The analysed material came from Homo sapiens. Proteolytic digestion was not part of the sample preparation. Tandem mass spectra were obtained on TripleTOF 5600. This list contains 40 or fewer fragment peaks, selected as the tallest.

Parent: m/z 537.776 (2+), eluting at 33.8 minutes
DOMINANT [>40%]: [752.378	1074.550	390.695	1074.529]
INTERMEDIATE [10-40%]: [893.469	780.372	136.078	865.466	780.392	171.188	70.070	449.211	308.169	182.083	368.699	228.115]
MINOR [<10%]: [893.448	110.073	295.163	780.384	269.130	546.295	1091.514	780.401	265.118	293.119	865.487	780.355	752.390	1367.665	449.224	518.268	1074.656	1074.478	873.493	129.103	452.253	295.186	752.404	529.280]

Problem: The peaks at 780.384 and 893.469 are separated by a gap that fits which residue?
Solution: Spacing 113.085 -> leucine or isoleucine (L/I), residue mass 113.084.

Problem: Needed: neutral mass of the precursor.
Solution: First m/z − 1.00728, then × 2: 1073.537 Da.

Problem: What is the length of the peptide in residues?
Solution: A total of 8 residues.

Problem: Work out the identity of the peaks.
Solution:
m/z 110.073: immonium H
m/z 136.078: immonium Y
m/z 182.083: y1
m/z 265.118: a2
m/z 293.119: b2
m/z 295.163: y2
m/z 390.695: b6(2+)
m/z 449.211: b3
m/z 529.280: y4
m/z 752.390: a6
m/z 780.384: b6
m/z 893.469: b7
m/z 1074.550: precursor

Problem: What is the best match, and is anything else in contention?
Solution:
1) YERPPHLY (98%)

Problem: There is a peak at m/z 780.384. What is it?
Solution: The peak at m/z 780.384 is the ion b6, which here means the first 6 residues (YERPPH), charge 1+.

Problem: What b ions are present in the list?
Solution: b2, b3, b6 and b7.

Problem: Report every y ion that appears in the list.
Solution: y1, y2 and y4.